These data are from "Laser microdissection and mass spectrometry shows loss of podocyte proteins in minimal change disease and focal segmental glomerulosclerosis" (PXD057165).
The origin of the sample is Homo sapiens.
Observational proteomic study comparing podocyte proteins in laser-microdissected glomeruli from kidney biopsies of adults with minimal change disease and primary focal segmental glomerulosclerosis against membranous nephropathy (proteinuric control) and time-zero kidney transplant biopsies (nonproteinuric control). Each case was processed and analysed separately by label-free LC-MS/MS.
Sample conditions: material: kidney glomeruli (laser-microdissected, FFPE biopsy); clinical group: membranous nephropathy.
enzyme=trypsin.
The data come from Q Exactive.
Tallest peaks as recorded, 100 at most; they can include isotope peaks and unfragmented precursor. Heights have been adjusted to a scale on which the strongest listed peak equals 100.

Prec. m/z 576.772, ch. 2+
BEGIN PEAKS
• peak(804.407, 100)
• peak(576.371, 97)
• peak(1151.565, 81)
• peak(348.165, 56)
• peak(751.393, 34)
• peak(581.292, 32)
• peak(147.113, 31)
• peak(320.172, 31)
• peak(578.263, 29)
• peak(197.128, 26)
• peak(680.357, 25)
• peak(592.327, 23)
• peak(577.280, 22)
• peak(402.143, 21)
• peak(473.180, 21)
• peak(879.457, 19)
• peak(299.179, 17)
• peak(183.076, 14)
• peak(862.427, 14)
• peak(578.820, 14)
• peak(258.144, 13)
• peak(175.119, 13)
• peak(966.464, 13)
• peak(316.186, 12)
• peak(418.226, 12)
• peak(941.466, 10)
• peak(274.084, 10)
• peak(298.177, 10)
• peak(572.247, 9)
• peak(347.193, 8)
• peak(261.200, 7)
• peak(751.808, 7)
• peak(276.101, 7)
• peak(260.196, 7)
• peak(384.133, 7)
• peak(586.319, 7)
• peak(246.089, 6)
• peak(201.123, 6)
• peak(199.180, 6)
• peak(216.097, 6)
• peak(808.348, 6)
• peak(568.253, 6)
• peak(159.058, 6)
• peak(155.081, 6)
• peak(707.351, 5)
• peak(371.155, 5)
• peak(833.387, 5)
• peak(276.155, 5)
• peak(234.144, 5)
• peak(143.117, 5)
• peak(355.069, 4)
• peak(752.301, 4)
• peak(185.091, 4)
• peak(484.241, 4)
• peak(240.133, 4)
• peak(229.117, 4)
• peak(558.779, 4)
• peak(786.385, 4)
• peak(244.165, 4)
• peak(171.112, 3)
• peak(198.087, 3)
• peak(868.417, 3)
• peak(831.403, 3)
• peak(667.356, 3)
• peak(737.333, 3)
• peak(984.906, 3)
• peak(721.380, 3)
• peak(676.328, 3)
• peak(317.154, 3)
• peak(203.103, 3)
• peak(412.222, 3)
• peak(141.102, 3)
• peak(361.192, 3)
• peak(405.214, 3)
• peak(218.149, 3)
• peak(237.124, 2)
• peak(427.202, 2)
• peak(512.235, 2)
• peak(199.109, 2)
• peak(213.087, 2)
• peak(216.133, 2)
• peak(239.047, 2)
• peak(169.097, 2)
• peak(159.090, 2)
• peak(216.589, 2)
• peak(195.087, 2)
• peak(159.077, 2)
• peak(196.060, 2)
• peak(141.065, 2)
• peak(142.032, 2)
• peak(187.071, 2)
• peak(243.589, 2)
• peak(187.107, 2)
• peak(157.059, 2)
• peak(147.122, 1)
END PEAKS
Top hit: [+26.0157]-C[+57.0215]SQAVYAAEK
Match probability: 0.90
Modifications: an acetaldehyde adduct on the N-terminus and carbamidomethylation on C1
Calculated mass: 1151.5281 Da
Share of listed intensity explained: 27%
Bond coverage: 8 of 9
Protein's organism: Homo sapiens
Measured neutral mass: 1151.529 Da
Peak annotations: 147.113 y1, 159.058 a1, 246.089 a2, 258.144 y2-H2O, 274.084 b2, 276.155 y2, 347.193 y3, 384.133 b3-H2O, 402.143 b3, 405.214 internal AVYA, 418.226 y4, 473.180 b4, 568.253 p-NH3^2+, 572.247 b5, 581.292 y5, 680.357 y6, 751.393 y7, 862.427 y8-NH3, 879.457 y8